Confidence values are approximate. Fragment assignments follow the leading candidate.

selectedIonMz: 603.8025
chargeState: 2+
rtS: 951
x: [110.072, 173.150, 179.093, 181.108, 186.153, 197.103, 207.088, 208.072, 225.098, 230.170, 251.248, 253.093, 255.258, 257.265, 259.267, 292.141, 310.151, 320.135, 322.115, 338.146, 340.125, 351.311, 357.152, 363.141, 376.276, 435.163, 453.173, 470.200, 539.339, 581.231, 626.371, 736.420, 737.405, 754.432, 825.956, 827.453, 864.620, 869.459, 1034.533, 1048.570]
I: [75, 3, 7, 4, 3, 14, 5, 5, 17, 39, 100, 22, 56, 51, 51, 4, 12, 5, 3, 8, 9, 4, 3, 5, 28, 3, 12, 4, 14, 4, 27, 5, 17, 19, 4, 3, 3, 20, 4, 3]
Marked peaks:
mz,ion
376.276,y1 +K[TMT6plex]
539.339,y2 +Y
626.371,y3 +S
754.432,y4 +Q
869.459,y5 +D
338.146,b3 +[Acetyl]-ASH
453.173,b4 +D
581.231,b5 +Q
736.420,y4-H2O
737.405,y4-NH3
320.135,b3-H2O
435.163,b4-H2O
310.151,a3
322.115,internal SHD-H2O
340.125,internal SHD
110.072,immonium H
230.170,cleaved tag
Ranking:
#1 [Acetyl]-ASHDQSYK[TMT6plex], confident
Calculated monoisotopic mass: 1205.5880 Da | Intensity explained: 45% | Bond coverage: 5 of 7 | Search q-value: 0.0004 | Neutral mass: 1205.590 Da | Residues the ladder does not order: A1-H3

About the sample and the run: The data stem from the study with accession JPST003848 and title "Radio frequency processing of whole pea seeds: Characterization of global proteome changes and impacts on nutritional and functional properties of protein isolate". Species: Lathyrus oleraceus subsp. oleraceus. Sample conditions: material: seed protein isolate. Cleaved with trypsin. For these measurements the instrument was Q Exactive.